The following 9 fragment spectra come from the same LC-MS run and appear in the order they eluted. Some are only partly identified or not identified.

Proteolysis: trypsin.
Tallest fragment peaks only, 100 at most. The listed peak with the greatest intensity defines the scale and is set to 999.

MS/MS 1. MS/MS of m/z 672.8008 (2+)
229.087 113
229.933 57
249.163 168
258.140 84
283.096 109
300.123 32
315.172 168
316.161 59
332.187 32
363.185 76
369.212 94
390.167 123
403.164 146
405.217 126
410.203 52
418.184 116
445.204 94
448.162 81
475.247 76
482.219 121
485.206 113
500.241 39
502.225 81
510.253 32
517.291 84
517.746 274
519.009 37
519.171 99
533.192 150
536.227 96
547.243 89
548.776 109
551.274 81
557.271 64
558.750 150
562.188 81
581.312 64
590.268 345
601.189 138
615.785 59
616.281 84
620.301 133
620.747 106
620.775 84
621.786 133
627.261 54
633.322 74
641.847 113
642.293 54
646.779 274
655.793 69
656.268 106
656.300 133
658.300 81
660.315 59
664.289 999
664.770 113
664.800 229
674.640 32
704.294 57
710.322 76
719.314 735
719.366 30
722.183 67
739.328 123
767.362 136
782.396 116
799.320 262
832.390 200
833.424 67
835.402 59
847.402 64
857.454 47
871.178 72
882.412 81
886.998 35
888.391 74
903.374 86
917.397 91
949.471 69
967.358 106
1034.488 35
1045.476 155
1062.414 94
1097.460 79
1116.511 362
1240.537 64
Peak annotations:
- b2+, 229.087
- b3-NH3+, 283.096
- b3+, 300.123
- y3+, 363.185
- b7++, 418.184
- y4+, 510.253
- y10++, 615.785
- precursor-NH3++, 664.289
- y7+, 882.412
- y8+, 1045.476
- b9+, 1097.460
- y9+, 1116.511
Top hit: NNAYDEKFDTK (good, 85%)

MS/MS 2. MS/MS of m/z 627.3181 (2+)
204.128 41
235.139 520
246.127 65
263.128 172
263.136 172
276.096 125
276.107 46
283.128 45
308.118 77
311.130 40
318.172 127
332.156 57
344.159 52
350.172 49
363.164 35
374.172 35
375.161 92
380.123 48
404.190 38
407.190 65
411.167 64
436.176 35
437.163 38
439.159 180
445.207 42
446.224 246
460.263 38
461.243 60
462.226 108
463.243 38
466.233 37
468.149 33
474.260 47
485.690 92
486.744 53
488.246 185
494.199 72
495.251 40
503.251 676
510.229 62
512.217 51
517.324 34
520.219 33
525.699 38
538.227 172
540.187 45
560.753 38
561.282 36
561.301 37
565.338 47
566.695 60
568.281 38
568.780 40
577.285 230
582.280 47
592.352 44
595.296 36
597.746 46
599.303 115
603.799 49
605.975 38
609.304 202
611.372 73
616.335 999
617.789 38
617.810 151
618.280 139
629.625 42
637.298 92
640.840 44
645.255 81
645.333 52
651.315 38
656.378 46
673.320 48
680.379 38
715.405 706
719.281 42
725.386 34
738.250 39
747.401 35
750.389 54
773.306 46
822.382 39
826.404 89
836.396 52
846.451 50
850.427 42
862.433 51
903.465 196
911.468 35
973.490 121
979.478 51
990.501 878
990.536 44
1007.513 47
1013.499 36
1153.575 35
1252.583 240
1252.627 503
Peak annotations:
- a2+, 235.139
- b2+, 263.136
- y3+, 318.172
- b3-H2O+, 332.156
- b3+, 350.172
- b4+, 407.190
- internal YSGM, 439.159
- y4+, 446.224
- y10-H2O++, 486.744
- y5+, 503.251
- b5-H2O+, 520.219
- b5+, 538.227
- y11-H2O++, 568.281
- y11-NH3++, 568.780
- y11++, 577.285
- y6-NH3+, 599.303
- a6+, 609.304
- y6+, 616.335
- precursor-H2O++, 617.810
- b6+, 637.298
- y7+, 715.405
- b7+, 750.389
- y8+, 846.451
- y9+, 903.465
- y10-NH3+, 973.490
- y10+, 990.501
- y11+, 1153.575
- precursor+, 1252.627
Top hit: VYSGMVIGQNGK with an M+1 precursor (firm, 99%)

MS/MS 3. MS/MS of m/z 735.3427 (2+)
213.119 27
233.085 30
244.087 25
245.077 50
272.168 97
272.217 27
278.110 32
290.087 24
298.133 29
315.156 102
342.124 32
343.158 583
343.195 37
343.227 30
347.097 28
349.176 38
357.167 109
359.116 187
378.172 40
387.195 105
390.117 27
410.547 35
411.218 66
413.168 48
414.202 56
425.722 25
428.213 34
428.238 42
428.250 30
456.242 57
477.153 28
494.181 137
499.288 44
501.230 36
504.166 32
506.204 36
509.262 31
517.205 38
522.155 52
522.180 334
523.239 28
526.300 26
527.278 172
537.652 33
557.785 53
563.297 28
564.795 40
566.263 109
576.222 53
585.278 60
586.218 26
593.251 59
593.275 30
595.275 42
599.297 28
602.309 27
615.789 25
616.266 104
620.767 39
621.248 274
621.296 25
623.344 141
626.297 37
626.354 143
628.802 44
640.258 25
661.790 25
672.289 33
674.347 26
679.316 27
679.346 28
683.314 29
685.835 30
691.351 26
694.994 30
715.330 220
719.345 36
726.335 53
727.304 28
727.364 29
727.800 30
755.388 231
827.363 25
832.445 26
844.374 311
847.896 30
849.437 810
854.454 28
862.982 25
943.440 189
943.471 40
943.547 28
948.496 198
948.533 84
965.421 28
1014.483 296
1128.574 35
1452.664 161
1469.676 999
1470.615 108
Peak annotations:
- b2+, 245.077
- b3+, 359.116
- b4-H2O+, 504.166
- y4-NH3+, 509.262
- b4+, 522.180
- y4+, 526.300
- a5+, 593.251
- b5+, 621.248
- y5+, 623.344
- precursor-H2O++, 726.335
- y7+, 849.437
- y8+, 948.533
- precursor+, 1469.676
Top hit: DENYVPEPLEHK (firm, 99%)

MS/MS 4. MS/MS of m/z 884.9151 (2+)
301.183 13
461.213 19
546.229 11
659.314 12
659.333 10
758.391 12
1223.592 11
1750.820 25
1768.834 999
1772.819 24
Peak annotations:
- y3+, 301.183
- y4+, 461.213
- b5+, 546.229
- b6+, 659.314
- b7+, 758.391
- y11+, 1223.592
Top hit: TSEVEIVEAQTVC(+57.02)PGK with a sodium ion in place of a proton (+21.982 Da); the site is not settled (tentative, 40%)

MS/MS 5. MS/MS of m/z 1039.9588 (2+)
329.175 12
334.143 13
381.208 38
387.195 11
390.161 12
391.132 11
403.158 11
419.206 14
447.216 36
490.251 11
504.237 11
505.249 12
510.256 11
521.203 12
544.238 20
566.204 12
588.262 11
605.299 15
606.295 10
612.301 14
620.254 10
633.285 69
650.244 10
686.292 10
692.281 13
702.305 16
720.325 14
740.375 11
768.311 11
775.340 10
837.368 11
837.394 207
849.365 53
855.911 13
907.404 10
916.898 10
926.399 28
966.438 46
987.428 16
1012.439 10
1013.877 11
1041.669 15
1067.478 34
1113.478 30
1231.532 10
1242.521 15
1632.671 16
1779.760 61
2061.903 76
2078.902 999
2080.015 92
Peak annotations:
- y3+, 381.208
- b4+, 447.216
- b5+, 504.237
- y4+, 510.256
- internal PETEY, 620.254
- b6+, 633.285
- b7-H2O+, 702.305
- b7+, 720.325
- y7+, 837.394
- b8+, 849.365
- y16-H2O++, 916.898
- y8+, 966.438
- b9+, 1012.439
- y9+, 1067.478
- b10+, 1113.478
- b11+, 1242.521
- y14+, 1632.671
- y15+, 1779.760
- precursor+, 2078.902
Top hit: LDAFGESEYTEPETEYAK (firm, 99%)

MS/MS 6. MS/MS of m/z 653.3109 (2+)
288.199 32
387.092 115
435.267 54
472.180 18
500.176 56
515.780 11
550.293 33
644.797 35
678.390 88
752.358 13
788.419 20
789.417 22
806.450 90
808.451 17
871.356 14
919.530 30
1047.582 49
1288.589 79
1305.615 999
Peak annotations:
- y2+, 288.199
- b3+, 387.092
- y3+, 435.267
- a4+, 472.180
- b4+, 500.176
- y8-NH3++, 515.780
- y4+, 550.293
- precursor-NH3++, 644.797
- y5+, 678.390
- y6-NH3+, 789.417
- y6+, 806.450
- b7+, 871.356
- y7+, 919.530
- y8+, 1047.582
- precursor+, 1305.615
Top hit: C(+39.99)DQLQKDFLR (fair, 75%)

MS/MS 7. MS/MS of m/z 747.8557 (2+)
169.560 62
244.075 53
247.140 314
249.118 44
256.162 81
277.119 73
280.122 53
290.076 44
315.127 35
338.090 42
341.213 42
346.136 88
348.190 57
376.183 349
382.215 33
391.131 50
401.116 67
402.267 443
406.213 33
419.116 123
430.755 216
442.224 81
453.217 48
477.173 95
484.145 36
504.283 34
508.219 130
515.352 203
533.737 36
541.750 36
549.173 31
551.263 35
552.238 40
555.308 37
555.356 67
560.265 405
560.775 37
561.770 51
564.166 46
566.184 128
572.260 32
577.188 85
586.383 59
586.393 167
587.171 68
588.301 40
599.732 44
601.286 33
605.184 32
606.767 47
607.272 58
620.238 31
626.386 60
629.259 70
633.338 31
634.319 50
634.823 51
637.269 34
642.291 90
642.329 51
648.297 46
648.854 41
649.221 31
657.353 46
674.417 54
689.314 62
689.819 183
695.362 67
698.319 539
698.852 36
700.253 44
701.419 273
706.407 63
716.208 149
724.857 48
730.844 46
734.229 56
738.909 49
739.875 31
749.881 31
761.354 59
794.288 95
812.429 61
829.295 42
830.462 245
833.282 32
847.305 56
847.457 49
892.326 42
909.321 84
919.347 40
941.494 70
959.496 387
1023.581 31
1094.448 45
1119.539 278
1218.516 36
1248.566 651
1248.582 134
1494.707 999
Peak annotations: no assignments
Top hit: not identified

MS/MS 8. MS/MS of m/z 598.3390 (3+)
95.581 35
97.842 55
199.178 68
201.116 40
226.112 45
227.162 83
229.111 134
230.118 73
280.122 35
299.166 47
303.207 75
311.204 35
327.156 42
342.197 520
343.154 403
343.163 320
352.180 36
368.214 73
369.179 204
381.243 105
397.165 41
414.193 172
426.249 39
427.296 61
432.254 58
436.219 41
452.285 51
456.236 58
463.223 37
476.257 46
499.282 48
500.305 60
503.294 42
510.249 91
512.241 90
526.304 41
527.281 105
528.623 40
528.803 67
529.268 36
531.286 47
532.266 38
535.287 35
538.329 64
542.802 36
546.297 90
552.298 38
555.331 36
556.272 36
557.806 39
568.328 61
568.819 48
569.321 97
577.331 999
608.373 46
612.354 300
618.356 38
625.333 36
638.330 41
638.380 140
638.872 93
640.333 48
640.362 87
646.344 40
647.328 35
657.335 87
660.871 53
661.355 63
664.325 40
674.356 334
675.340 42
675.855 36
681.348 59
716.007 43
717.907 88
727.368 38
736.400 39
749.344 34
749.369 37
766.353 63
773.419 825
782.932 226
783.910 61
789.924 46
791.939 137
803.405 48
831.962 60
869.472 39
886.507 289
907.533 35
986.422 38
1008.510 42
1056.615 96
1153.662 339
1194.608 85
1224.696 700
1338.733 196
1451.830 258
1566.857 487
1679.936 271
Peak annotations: no assignments
Top hit: no confident match

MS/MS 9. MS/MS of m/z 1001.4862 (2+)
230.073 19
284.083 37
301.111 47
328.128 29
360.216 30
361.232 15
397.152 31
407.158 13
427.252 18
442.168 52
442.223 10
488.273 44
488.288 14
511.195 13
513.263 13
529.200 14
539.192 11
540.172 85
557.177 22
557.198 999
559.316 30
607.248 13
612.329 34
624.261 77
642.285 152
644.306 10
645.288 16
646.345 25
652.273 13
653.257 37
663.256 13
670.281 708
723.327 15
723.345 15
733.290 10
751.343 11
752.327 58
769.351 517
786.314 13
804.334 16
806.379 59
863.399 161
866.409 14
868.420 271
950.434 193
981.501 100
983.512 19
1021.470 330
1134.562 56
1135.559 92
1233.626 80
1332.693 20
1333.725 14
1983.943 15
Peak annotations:
- internal AND, 301.111
- b3+, 328.128
- y4+, 360.216
- internal DIVV, 427.252
- b4+, 442.168
- y5+, 488.288
- b5-H2O+, 539.192
- b5-NH3+, 540.172
- b5+, 557.198
- y6+, 559.316
- a6+, 642.285
- y7+, 646.345
- b6-H2O+, 652.273
- b6-NH3+, 653.257
- b6+, 670.281
- b7-H2O+, 751.343
- b7-NH3+, 752.327
- b7+, 769.351
- y8+, 806.379
- y9+, 863.399
- b8+, 868.420
- y10+, 950.434
- b9+, 981.501
- y11+, 1021.470
- y12+, 1134.562
- y13+, 1233.626
- y14+, 1332.693
Top hit: C(+39.99)IANDIVVIASGC(+57.02)SAQAAAK (fair, 70%)